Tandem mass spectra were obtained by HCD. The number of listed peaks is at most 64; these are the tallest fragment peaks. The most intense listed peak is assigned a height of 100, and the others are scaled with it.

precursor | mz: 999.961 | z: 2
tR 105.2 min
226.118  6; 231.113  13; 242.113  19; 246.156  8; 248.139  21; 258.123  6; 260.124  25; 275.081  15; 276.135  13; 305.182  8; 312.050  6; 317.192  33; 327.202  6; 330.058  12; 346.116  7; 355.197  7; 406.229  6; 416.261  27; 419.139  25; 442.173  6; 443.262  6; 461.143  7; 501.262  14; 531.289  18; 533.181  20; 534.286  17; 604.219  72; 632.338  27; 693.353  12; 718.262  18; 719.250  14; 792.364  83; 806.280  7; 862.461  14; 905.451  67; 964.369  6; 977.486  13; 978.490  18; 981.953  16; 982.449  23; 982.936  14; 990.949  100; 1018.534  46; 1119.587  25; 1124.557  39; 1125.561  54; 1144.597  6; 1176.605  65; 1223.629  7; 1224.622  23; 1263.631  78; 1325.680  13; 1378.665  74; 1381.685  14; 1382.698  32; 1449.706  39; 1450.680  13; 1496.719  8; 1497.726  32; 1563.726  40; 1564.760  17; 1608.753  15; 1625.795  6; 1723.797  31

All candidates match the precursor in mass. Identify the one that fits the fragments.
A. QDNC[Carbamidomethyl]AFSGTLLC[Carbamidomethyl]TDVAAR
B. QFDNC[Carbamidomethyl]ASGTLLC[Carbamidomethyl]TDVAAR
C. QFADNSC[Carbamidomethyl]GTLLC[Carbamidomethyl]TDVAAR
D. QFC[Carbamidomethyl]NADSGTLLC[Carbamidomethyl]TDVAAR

Pick D, QFC[Carbamidomethyl]NADSGTLLC[Carbamidomethyl]TDVAAR. Matches (b and y ions) = 11 for A, 14 for B, 12 for C and 16 for D.

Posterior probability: 99%
Identified fragments: [(990.949, "p-H2O 2+"), (792.364, "y7"), (1263.631, "y12"), (1378.665, "y13"), (604.219, "b5-NH3"), (905.451, "y8"), (1176.605, "y11"), (1018.534, "y9"), (1563.726, "y15"), (1449.706, "y14"), (317.192, "y3"), (1723.797, "y16"), (416.261, "y4"), (632.338, "y6"), (1119.587, "y10"), (419.139, "b3-NH3"), (248.139, "a2"), (533.181, "b4-NH3"), (718.262, "b6-H2O"), (531.289, "y5"), (275.081, "int C[Carbamidomethyl]N"), (501.262, "y9-NH3 2+"), (719.250, "b6-NH3"), (276.135, "b2"), (246.156, "y2"), (346.116, "int C[Carbamidomethyl]NA"), (806.280, "b7-NH3"), (461.143, "int C[Carbamidomethyl]NAD"), (258.123, "b2-H2O")]